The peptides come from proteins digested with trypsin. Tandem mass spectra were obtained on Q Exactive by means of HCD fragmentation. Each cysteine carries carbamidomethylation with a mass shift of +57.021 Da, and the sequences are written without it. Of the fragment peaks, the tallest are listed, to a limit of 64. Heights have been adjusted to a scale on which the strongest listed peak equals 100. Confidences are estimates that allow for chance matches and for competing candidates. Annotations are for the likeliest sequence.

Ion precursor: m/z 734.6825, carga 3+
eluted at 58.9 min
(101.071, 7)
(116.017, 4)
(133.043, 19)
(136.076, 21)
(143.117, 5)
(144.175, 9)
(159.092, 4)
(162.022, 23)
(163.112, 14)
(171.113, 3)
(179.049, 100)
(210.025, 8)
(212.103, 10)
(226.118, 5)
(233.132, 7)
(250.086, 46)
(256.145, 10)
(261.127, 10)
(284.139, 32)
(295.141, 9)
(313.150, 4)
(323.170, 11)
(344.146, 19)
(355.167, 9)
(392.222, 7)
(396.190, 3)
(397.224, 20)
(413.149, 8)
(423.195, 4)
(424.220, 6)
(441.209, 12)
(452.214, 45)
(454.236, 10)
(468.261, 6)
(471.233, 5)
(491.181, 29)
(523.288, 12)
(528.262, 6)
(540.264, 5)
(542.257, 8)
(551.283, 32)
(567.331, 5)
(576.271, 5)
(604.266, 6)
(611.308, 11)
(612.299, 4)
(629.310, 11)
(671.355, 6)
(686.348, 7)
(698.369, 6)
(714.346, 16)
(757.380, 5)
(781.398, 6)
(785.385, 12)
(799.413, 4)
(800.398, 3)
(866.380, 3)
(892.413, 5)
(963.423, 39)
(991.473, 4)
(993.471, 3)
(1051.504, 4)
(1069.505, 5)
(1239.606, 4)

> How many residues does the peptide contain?
A total of 19 residues.

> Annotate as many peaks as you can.
101.071 imm(Q), 133.043 imm(C(cam)), 136.076 imm(Y), 143.117 a2, 159.092 imm(W), 171.113 b2, 179.049 y1, 250.086 y2, 295.141 TPN-H2O internal, 313.150 TPN internal, 323.170 QPP internal, 397.224 PWI internal, 413.149 y3, 424.220 TQPP internal, 441.209 PNTQ internal, 452.214 PPQE internal, 468.261 APWI internal, 528.262 PWIM internal, 551.283 PPQEV internal, 567.331 b5, 629.310 PWIMT internal, 698.369 b6, 714.346 PPQEVY internal, 799.413 b7, 963.423 y8

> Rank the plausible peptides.
VAPWIMTPNTQPPQEVYAC
Conf.: 99%

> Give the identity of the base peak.
mz=179.049; ion=y1; description=the last residue (C), charge 1+

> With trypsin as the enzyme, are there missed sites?
The peptide contains none.

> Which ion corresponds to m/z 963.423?
At m/z 963.423: y8, corresponding to the last 8 residues (PPQEVYAC), charge 1+.

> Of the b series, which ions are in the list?
b2, b5, b6 and b7.